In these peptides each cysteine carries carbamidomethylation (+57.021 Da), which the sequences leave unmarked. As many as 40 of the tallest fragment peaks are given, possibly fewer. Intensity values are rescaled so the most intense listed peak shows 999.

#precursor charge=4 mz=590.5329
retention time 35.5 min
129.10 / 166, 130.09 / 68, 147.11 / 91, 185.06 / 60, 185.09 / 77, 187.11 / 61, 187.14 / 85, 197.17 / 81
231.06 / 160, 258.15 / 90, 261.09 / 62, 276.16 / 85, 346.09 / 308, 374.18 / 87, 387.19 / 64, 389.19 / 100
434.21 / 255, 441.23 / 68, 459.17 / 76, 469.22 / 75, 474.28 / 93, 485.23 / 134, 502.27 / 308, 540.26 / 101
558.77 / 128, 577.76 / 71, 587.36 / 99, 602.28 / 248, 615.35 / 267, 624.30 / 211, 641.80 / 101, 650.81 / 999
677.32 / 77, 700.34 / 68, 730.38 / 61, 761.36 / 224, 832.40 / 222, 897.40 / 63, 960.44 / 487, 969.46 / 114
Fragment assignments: 147.11 -> y1 | 276.16 -> y2 | 624.30 -> y5 | 761.36 -> y6 | 832.40 -> y7 | 969.46 -> y8 | 485.23 -> y8++ | 558.77 -> y9++ | 602.28 -> y10++ | 650.81 -> y11++ | 434.21 -> y11+++ | 700.34 -> y12++ | 389.19 -> b3 | 502.27 -> b4 | 615.35 -> b5 | 730.38 -> b6 | 960.44 -> b8 | 129.10 -> y1-H2O | 130.09 -> y1-NH3 | 258.15 -> y2-H2O | 387.19 -> y3-NH3 | 641.80 -> y11-H2O++ | 474.28 -> a4 | 587.36 -> a5 | 185.09 -> int PS | 231.06 -> int DD | 261.09 -> int ME | 346.09 -> int DDD | 374.18 -> int MEI | 459.17 -> int IDDD | 469.22 -> int PSFH | 540.26 -> int PSFHA | 677.32 -> int PSFHAH
Rank 1: KMEIIDDDVPSFHAHGYQEK
Chance of being right: 99%
PTMs: none | Precursor error: +3.2 ppm | Cleavages seen: 14 of 19 | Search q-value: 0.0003 | From protein: Beta-crystallin B2 (CRYBB2, P43320) | Residues whose order the peaks leave open: K1-E3, G16-Q18

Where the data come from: Species of origin: Homo sapiens. Recorded for this sample: material: lens fiber cells; extract: urea-insoluble fraction; lens region: outer nucleus. Digestion was done with trypsin. Instrument used: Q Exactive. Fragmentation used: HCD.